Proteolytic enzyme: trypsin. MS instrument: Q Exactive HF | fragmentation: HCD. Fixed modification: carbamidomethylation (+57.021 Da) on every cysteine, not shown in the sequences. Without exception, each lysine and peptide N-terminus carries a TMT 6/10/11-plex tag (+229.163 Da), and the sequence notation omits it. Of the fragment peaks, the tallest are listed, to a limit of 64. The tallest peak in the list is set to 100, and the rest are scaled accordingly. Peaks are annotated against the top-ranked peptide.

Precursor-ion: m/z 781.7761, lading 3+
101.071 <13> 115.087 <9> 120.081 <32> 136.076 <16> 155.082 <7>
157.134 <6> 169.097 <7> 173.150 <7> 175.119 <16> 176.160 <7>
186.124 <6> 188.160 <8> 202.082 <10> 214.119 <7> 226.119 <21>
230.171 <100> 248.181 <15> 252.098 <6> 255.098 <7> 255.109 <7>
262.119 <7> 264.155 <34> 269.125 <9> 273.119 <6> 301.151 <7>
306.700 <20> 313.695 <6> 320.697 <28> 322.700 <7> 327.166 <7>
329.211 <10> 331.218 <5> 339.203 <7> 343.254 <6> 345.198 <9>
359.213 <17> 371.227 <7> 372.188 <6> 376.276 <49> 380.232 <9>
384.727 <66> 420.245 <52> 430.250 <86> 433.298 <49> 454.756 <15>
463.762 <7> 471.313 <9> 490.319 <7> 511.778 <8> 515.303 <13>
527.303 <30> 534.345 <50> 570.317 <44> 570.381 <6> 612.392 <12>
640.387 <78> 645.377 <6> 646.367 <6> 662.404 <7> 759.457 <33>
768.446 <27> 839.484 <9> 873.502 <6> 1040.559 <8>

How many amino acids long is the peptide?
Peptide length = 18 residues.

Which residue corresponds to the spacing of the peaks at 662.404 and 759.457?
The interval measures 97.053 and matches proline (P), residue mass 97.053.

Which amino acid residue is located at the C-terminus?
The residue is lysine (K).

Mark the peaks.
Imm-Q (101.071); Imm-F (120.081); int AP (169.097); int NV-28 (186.124); int SN (202.082); int NV (214.119); int PQ (226.119); whole tag (230.171); int ASN-18 (255.109); int FN (262.119); int ASN (273.119); int SNV (301.151); y4-18(2+) (322.700); int PQT (327.166); a1 (331.218); int PIQ (339.203); b1 (359.213); y5-18(2+) (371.227); int ASNV (372.188); y1 (376.276); y5(2+) (380.232); b2 (430.250); y2 (433.298); b3 (527.303); y3 (534.345); a4 (612.392); b4 (640.387); y4-17 (645.377); y4 (662.404); y5 (759.457); b5 (768.446); b6 (839.484); y6 (873.502); b8 (1040.559)

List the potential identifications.
#1 EAPIQASNVAIFNPQTGK | near certain, 99%

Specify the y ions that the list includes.
y1, y2, y3, y4, y5 and y6.

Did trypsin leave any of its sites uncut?
None.

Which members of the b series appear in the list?
b1, b2, b3, b4, b5, b6 and b8.